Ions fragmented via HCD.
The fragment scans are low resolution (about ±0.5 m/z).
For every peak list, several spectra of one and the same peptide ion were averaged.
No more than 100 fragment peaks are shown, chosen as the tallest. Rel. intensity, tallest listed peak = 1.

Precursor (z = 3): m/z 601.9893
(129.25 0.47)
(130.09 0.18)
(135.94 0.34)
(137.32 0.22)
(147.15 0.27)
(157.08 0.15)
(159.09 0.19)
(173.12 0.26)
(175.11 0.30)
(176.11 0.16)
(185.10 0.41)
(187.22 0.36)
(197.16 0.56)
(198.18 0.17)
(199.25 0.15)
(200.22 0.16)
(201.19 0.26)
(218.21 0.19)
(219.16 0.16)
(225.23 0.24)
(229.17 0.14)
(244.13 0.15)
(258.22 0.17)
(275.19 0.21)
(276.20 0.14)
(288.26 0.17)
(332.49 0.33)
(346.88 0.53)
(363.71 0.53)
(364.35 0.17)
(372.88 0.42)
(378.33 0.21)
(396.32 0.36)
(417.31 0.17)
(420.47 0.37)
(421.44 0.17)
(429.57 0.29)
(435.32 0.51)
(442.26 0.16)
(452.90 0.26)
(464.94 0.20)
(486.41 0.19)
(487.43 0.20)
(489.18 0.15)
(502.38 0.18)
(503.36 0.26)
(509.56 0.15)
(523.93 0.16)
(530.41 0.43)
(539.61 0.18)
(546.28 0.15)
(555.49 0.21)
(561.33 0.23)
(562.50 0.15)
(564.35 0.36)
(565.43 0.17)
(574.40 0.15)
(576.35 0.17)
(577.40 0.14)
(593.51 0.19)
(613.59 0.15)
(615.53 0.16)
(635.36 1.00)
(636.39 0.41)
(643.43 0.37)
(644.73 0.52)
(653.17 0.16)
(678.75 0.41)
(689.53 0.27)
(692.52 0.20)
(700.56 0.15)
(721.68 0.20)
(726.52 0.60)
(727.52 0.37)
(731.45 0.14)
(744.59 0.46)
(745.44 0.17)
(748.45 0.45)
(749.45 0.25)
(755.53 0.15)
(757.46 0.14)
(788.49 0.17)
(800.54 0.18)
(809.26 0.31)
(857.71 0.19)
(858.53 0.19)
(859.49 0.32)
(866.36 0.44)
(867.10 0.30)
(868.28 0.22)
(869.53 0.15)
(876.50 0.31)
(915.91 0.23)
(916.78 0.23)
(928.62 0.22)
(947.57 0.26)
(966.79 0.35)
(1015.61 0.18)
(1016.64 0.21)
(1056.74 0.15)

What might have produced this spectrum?
HHAALITLAQIAEGC(+57.02)AK, probability 99%

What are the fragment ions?
y1 = 147.15, y2-17 = 201.19, y2 = 218.21, b2 = 275.19, b7(2+) = 372.88, y3 = 378.33, b4 = 417.31, b8-18(2+) = 420.47, b8(2+) = 429.57, y4 = 435.32, b9(2+) = 464.94, a5 = 502.38, b5 = 530.41, y5-18 = 546.28, y5 = 564.35, y5 M+1 = 565.43, y6 = 635.36, y6 M+1 = 636.39, b6 = 643.43, b7-18 = 726.52, b7-18 M+1 = 727.52, y7-17 = 731.45, b7 = 744.59, b7 M+1 = 745.44, y7 = 748.45, y7 M+1 = 749.45, y8 = 876.50, b9 = 928.62, y9 = 947.57, b10 = 1056.74

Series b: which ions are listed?
b2, b4, b5, b6, b7, b8, b9 and b10.

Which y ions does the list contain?
y1, y2, y3, y4, y5, y6, y7, y8 and y9.

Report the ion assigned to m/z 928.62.
The ion b9 accounts for m/z 928.62: the first 9 residues (HHAALITLA), charge 1+.